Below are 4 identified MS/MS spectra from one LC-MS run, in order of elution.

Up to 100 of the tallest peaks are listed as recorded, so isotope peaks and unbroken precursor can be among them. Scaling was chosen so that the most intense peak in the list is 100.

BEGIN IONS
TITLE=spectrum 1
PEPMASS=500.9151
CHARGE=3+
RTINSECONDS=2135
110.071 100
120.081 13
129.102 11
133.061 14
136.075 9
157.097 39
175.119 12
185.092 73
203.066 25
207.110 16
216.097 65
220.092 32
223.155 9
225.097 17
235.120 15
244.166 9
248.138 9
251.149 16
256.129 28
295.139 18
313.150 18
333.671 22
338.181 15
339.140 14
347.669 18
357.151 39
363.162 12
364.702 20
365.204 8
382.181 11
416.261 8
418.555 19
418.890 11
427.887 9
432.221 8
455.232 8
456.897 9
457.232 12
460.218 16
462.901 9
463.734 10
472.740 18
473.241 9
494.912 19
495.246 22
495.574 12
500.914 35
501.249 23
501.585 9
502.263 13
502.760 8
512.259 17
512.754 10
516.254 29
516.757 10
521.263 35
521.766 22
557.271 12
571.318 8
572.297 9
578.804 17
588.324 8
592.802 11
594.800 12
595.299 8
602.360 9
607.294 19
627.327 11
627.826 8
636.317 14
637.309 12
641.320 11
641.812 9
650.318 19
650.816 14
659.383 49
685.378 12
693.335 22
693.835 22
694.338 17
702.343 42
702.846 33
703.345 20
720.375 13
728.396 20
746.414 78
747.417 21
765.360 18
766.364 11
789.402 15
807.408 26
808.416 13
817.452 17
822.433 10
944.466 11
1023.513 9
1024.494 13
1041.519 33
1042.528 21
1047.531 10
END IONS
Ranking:
* PSQFPHSLHLHSN 99%
Peak assignments: 110.071 = imm H | 185.092 = b(2) | 216.097 = SQ internal | 702.343 = y(12) 2+ | 357.151 = y(3) | 157.097 = a(2) | 500.914 = parent 3+ | 521.263 = y(9) 2+ | 1041.519 = y(9) | 702.846 = y(12) 2+ isotope | 220.092 = y(2) | 516.254 = b(9) 2+ | 807.408 = y(7) | 203.066 = y(2)-NH3 | 501.249 = parent 3+ isotope | 495.246 = parent-H2O 3+ isotope | 693.335 = y(12)-H2O 2+ | 521.766 = y(9) 2+ isotope | 693.835 = y(12)-H2O 2+ isotope | 1042.528 = y(9) isotope | 703.345 = y(12) 2+ 2nd isotope | 607.294 = y(5) | 650.318 = y(11)-NH3 2+ | 494.912 = parent-H2O 3+ | 295.139 = b(3)-H2O | 472.740 = y(8) 2+ | 313.150 = b(3) | 347.669 = b(6) 2+ | 512.259 = y(9)-H2O 2+ | 225.097 = HS internal | 694.338 = y(12)-H2O 2+ 2nd isotope | 460.218 = b(4) | 251.149 = LH internal | 235.120 = PH internal | 789.402 = y(7)-H2O | 338.181 = HSL internal | 339.140 = y(3)-H2O | 133.061 = y(1) | 650.816 = y(11)-NH3 2+ isotope | 1024.494 = y(9)-NH3 | 120.081 = imm F | 720.375 = y(6) | 808.416 = y(7) isotope | 685.378 = PHSLHL internal | 594.800 = y(10) 2+ | 557.271 = b(5) | 641.320 = b(11) 2+ | 382.181 = b(7)-H2O 2+ | 944.466 = y(8) | 512.754 = y(9)-NH3 2+ | 516.757 = b(9) 2+ isotope | 463.734 = y(8)-H2O 2+ | 1023.513 = y(9)-H2O | 501.585 = parent 3+ 2nd isotope | 473.241 = y(8) 2+ isotope | 572.297 = PHSLH internal | 223.155 = LH-CO internal | 595.299 = y(10) 2+ isotope | 432.221 = a(4)

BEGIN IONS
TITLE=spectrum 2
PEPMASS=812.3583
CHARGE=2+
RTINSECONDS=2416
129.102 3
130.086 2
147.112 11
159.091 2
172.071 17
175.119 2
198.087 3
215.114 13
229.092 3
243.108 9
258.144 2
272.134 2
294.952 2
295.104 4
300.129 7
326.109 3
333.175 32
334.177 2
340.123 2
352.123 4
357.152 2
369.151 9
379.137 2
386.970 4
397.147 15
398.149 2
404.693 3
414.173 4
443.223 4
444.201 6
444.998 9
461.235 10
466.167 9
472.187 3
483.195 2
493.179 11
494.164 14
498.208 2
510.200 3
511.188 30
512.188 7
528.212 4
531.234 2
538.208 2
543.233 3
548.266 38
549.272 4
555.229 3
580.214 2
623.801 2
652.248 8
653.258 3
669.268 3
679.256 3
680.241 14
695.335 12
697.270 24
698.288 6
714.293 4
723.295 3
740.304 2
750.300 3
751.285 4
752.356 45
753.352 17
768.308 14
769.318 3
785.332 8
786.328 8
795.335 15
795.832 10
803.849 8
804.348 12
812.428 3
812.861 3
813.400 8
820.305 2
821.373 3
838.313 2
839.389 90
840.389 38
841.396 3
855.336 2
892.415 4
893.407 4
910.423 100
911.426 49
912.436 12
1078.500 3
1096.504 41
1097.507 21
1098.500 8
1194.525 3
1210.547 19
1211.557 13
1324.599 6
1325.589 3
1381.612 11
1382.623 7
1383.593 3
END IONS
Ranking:
* GGGAGNNWASGFSQGEK 99%
Peak assignments: 910.423 = y(9) | 839.389 = y(8) | 911.426 = y(9) isotope | 752.356 = y(7) | 1096.504 = y(10) | 548.266 = y(5) | 840.389 = y(8) isotope | 333.175 = y(3) | 511.188 = b(7)-NH3 | 697.270 = b(8)-NH3 | 1097.507 = y(10) isotope | 1210.547 = y(11) | 753.352 = y(7) isotope | 172.071 = b(3) | 397.147 = b(6)-NH3 | 768.308 = b(9)-NH3 | 215.114 = a(4) | 1211.557 = y(11) isotope | 912.436 = y(9) 2nd isotope | 804.348 = parent-NH3 2+ isotope | 695.335 = y(6) | 147.112 = y(1) | 1381.612 = y(13) | 461.235 = y(4) | 243.108 = b(4) | 803.849 = parent-NH3 2+ | 785.332 = b(9) | 786.328 = b(9) isotope | 300.129 = b(5) | 1382.623 = y(13) isotope | 512.188 = b(7)-NH3 isotope | 1324.599 = y(12) | 549.272 = y(5) isotope | 892.415 = y(9)-H2O | 414.173 = b(6) | 714.293 = b(8) | 528.212 = b(7) | 443.223 = y(4)-H2O | 510.200 = b(7)-H2O | 841.396 = y(8) 2nd isotope | 129.102 = y(1)-H2O | 229.092 = NN internal | 821.373 = y(8)-H2O | 1078.500 = y(10)-H2O | 769.318 = b(9)-NH3 isotope | 398.149 = b(6)-NH3 isotope | 334.177 = y(3) isotope | 357.152 = AGNN internal | 130.086 = y(1)-NH3 | 855.336 = b(10)-NH3 | 272.134 = a(5) | 159.091 = imm W | 258.144 = y(2)-H2O

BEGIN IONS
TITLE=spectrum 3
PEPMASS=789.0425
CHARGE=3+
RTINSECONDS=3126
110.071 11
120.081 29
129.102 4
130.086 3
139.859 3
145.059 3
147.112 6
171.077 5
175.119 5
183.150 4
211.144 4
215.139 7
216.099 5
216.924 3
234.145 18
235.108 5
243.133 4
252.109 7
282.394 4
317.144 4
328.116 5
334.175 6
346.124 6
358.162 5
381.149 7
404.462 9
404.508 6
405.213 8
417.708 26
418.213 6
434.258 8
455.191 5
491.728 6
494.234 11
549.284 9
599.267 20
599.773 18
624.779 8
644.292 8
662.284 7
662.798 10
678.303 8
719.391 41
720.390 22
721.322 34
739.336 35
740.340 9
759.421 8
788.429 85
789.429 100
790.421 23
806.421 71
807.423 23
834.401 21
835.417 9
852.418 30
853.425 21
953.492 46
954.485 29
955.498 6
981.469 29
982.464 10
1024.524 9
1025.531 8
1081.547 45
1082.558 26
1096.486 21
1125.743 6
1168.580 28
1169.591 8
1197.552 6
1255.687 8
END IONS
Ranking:
* HNEISGTIEDTSGAFSGLDSLSK 99%
Peak assignments: 806.421 = y(8) | 953.492 = y(9) | 1081.547 = y(11) | 719.391 = y(7) | 739.336 = b(7) | 721.322 = b(7)-H2O | 852.418 = b(8) | 120.081 = imm F | 981.469 = b(9) | 1168.580 = y(12) | 417.708 = b(8)-H2O 2+ | 1082.558 = y(11) isotope | 807.423 = y(8) isotope | 720.390 = y(7) isotope | 853.425 = b(8) isotope | 834.401 = b(8)-H2O | 1096.486 = b(10) | 599.267 = b(11) 2+ | 234.145 = y(2) | 599.773 = b(11) 2+ isotope | 494.234 = b(4) | 110.071 = imm H | 982.464 = b(9) isotope | 1024.524 = y(10) | 740.340 = b(7) isotope | 549.284 = y(5) | 434.258 = y(4) | 1025.531 = y(10) isotope | 405.213 = FSGL internal | 1169.591 = y(12) isotope | 215.139 = TI internal | 381.149 = b(3) | 252.109 = b(2) | 662.284 = b(13)-H2O 2+ | 147.112 = y(1) | 418.213 = b(8)-H2O 2+ isotope | 346.124 = EDT internal | 216.099 = SGA internal | 358.162 = IED internal | 235.108 = FS internal | 317.144 = TSGA internal | 243.133 = EI internal | 129.102 = y(1)-H2O | 145.059 = SG internal | 130.086 = y(1)-NH3

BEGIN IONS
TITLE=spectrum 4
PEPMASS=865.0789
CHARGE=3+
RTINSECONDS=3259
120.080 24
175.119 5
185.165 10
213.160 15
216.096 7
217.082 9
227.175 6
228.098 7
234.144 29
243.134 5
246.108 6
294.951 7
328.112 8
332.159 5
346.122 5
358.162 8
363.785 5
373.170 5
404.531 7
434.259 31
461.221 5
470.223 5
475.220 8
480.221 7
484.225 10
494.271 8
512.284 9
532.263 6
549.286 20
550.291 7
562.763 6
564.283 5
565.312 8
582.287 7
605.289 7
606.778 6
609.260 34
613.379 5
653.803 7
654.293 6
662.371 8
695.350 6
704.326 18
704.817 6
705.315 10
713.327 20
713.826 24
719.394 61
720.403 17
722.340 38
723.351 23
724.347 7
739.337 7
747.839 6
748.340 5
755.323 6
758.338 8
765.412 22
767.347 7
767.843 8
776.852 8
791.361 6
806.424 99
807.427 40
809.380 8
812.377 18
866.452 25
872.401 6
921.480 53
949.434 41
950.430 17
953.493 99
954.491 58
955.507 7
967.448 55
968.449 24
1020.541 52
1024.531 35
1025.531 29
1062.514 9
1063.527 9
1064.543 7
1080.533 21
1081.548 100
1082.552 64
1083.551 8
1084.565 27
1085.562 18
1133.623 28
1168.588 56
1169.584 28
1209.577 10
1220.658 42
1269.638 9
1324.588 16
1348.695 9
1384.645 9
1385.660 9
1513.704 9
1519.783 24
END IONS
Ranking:
* LDHNEISGTIEDTSGAFSGLDSLSK 99%
Peak assignments: 1081.548 = y(11) | 806.424 = y(8) | 953.493 = y(9) | 1082.552 = y(11) isotope | 719.394 = y(7) | 954.491 = y(9) isotope | 1168.588 = y(12) | 967.448 = b(9) | 949.434 = b(9)-H2O | 807.427 = y(8) isotope | 722.340 = b(6) | 1024.531 = y(10) | 609.260 = b(5) | 434.259 = y(4) | 1025.531 = y(10) isotope | 234.144 = y(2) | 1169.584 = y(12) isotope | 968.449 = b(9) isotope | 120.080 = imm F | 713.826 = b(13) 2+ isotope | 1080.533 = b(10) | 713.327 = b(13) 2+ | 549.286 = y(5) | 704.326 = b(6)-H2O | 950.430 = b(9)-H2O isotope | 720.403 = y(7) isotope | 1324.588 = b(12) | 1209.577 = b(11) | 705.315 = b(6)-NH3 | 484.225 = b(9) 2+ | 1385.660 = y(14) isotope | 1063.527 = y(11)-H2O | 217.082 = DT internal | 1513.704 = y(15) | 1384.645 = y(14) | 1269.638 = y(13) | 1062.514 = b(10)-H2O | 328.112 = EDT-H2O internal | 1083.551 = y(11) 2nd isotope | 358.162 = IED internal | 809.380 = b(7) | 475.220 = b(9)-H2O 2+ | 662.371 = y(6) | 776.852 = b(15)-NH3 2+ | 480.221 = b(4) | 228.098 = SGT-H2O internal | 216.096 = SGA internal | 550.291 = y(5) isotope | 653.803 = b(12)-H2O 2+ | 605.289 = b(11) 2+ | 704.817 = b(13)-NH3 2+ | 532.263 = y(5)-NH3 | 747.839 = b(14)-H2O 2+ | 654.293 = b(12)-NH3 2+ | 791.361 = b(7)-H2O | 246.108 = SGT internal | 748.340 = b(14)-H2O 2+ isotope | 346.122 = EDT internal | 243.134 = EI internal | 373.170 = SGLD internal

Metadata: The biological source of the sample is Homo sapiens. The technique used to fragment the peptides was HCD.